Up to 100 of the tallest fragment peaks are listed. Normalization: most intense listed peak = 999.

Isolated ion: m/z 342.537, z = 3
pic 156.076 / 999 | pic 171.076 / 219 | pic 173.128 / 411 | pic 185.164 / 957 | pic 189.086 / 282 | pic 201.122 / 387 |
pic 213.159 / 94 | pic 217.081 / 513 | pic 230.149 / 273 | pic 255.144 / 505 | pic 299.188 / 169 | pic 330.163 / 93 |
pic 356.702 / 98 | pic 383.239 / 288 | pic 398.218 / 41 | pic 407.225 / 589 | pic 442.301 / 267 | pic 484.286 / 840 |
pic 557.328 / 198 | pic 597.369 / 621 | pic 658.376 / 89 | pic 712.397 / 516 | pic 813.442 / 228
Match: LVTDLTKVH, probability 0.99
PTMs: none
Chemical formula: C46H80N12O14
Explained intensity: 94%
Cleavages seen: 7 of 8
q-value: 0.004
Neutral mass: 1024.589 Da
Termini: one end was not made by the enzyme
Order not fixed by the main ion series: L1-V2
Peak assignments: y1 = 156.076, y2 = 255.144, y3 = 383.239, y4 = 484.286, y5 = 597.369, y5 2+ = 299.188, y6 = 712.397, y6 2+ = 356.702, y7 = 813.442, y7 2+ = 407.225, b2 = 213.159, y7-H2O 2+ = 398.218, a2 = 185.164, int VT-CO = 173.128, int TD-CO = 189.086, int VT = 201.122, int TD = 217.081, int TK = 230.149, int TDL = 330.163, int LTKV = 442.301

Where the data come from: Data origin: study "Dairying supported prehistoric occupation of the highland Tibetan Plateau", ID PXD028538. The sample was obtained from Homo sapiens. Experimental condition: extract: SP3 protein extraction, tryptic peptides. Cleavage enzyme: trypsin. Data acquired on Q Exactive.